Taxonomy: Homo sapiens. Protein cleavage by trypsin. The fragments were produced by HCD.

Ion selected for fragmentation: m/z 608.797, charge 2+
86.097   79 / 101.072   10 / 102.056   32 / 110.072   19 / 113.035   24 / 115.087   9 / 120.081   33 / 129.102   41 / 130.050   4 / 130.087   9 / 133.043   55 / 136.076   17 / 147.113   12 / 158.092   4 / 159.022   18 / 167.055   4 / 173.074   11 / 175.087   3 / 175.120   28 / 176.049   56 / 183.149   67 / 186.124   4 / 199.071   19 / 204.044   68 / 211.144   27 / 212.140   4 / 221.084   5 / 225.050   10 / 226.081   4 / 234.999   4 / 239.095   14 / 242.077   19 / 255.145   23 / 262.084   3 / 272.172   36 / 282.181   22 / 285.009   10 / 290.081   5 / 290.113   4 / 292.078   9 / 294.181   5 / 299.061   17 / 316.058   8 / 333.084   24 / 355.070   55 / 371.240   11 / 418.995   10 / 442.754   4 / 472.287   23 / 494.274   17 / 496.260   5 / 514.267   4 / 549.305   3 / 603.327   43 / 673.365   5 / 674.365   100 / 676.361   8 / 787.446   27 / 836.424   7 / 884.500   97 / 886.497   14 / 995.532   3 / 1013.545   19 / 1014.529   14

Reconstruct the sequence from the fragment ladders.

Precursor at m/z 608.797 and 2+, hence neutral mass 1215.579 Da.

y series, C-terminal end first, starting from the mass of water plus a proton (19.018):
y1 175.120: +156.102 = R
y2 272.172: +97.052 = P
y3 371.240: +99.068 = V
y4 472.287: +101.047 = T
y5 603.327: +131.040 = M
y6 674.365: +71.038 = A
y7 787.446: +113.081 = L/I
y8 884.500: +97.054 = P
y9 1013.545: +129.045 = E
From the final y ion to the full peptide (MH+): 203.04 = C(+57.02) with the terminal +43.01

In the b series, reading runs from the N-terminus and begins at a proton (1.007):
b1 204.044: +203.037 = C(+57.02) with the terminal +43.01
b2 333.084: +129.040 = E

The matched sequence, [Carbamyl]-C[Carbamidomethyl]EPIAMTVPR, has a theoretical mass of 1215.574 Da. The mass differences alone cannot distinguish L from I.

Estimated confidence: 99%
Fragment annotation:
y1: 175.120
y2: 272.172
y3: 371.240
y4: 472.287
y5: 603.327
y6: 674.365
y7: 787.446
y8: 884.500
y8^2: 442.754
y9: 1013.545
b1: 204.044
b2: 333.084
y1-NH3: 158.092
y2-NH3: 255.145
y9-H2O: 995.532
a1: 176.049
int PI-CO: 183.149
int PI: 211.144
int PIA: 282.181
int PIAMT: 514.267
imm. L/I: 86.097
imm. E: 102.056
imm. C(cam): 133.043